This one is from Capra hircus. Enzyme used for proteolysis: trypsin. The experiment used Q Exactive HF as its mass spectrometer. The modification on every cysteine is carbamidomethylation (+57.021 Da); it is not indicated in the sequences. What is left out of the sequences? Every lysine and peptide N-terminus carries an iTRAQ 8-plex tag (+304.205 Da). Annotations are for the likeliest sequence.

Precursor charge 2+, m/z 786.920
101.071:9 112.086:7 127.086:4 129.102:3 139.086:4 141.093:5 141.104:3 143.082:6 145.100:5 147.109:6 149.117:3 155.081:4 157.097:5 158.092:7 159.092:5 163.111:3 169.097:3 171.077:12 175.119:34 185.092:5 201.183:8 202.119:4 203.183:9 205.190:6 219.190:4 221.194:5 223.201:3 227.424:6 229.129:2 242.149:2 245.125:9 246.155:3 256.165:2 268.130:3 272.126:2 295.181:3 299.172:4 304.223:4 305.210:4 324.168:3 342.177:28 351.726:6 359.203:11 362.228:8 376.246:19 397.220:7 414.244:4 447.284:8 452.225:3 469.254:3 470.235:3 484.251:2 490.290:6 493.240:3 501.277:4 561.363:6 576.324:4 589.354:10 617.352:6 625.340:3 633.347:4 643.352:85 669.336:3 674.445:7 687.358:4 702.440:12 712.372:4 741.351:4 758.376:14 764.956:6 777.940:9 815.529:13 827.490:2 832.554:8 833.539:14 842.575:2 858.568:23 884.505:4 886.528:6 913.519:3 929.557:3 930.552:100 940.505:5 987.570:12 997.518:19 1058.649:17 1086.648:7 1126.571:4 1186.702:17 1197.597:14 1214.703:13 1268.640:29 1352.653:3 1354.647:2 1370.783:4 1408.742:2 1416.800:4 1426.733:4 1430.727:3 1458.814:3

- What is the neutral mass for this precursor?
  1571.825 Da, obtained as 2 × (m/z − 1.00728).

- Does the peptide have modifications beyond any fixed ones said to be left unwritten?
  Modifications to report: none.

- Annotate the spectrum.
  175.119 = y1 | 246.155 = y2 | 414.244 = y4 | 501.277 = y5 | 687.358 = y6 | 940.505 = y9 | 997.518 = y10 | 1126.571 = y11 | 1197.597 = y12 | 376.246 = b1 | 447.284 = b2 | 576.324 = b3 | 633.347 = b4 | 158.092 = y1-17 | 229.129 = y2-17 | 397.220 = y4-17 | 484.251 = y5-17 | 669.336 = y6-18 | 112.086 = imm R-17 | 159.092 = imm W | 305.210 = intact tag

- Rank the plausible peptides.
  AAEGPGVWSPAAR
Confidence in the match: 0.99